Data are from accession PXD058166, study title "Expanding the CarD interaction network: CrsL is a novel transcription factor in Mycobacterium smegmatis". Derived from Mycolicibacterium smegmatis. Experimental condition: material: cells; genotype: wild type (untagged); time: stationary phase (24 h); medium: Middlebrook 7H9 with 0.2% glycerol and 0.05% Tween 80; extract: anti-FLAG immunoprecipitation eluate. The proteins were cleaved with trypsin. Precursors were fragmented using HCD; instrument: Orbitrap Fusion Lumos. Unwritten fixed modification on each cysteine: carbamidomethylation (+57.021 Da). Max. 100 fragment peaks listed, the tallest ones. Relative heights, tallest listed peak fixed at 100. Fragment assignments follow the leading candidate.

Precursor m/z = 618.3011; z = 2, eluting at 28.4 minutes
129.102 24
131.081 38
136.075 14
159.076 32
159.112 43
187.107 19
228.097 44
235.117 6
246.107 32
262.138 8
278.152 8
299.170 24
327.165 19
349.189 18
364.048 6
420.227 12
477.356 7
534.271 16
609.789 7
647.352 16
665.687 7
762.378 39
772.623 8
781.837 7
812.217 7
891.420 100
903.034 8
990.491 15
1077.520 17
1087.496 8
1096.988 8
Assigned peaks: 129.10 (y1-H2O+), 131.08 (a2+), 159.08 (b2+), 159.11 (int. SV-CO), 187.11 (int. SV), 228.10 (b3-H2O+), 246.11 (b3+), 278.15 (y2+), 299.17 (int. INA), 327.17 (b4-H2O+), 349.19 (y3+), 420.23 (y4+), 534.27 (y5+), 609.79 (prec-NH3++), 647.35 (y6+), 762.38 (y7+), 891.42 (y8+), 990.49 (y9+), 1077.52 (y10+)
Rank 1: SASVEDINAAMK
Certainty: 99%
Runners-up: none found
Modified residues: none | Elemental formula: C50H86N14O20S | Explained intensity: 85% | Bonds covered: 9 of 11 | Source protein: Glyceraldehyde-3-phosphate dehydrogenase (gapA, A0QWW2) | Taxon: Mycolicibacterium smegmatis